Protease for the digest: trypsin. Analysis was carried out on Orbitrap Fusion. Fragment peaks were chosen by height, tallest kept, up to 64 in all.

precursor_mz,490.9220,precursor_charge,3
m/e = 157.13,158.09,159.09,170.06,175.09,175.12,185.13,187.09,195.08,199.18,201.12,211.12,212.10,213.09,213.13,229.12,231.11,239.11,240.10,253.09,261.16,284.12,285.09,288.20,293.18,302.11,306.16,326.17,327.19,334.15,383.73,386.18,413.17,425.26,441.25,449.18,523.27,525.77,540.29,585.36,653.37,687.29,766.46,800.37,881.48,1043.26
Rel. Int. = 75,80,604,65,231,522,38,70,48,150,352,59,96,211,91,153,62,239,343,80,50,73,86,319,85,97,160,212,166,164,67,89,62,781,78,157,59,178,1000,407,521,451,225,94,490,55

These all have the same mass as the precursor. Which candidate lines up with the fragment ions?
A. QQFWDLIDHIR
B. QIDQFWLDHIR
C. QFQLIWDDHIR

A - QQFWDLIDHIR.

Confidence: 99%
Annotated peaks:
y1: 175.12
y2: 288.20
y3: 425.26
y3^2: 213.13
y4: 540.29
y5: 653.37
y5^2: 327.19
y6: 766.46
y6^2: 383.73
y7: 881.48
y7^2: 441.25
y1-NH3: 158.09
y4-NH3: 523.27
y8-NH3^2: 525.77
b2-H2O: 239.11
b2-NH3: 240.10
b3-H2O: 386.18
b5-H2O: 687.29
b6-H2O: 800.37
internal DL-CO: 201.12
internal DL: 229.12
internal DH: 253.09
internal WD: 302.11
internal FW-CO: 306.16
internal FW: 334.15
internal FWD: 449.18
immonium W: 159.09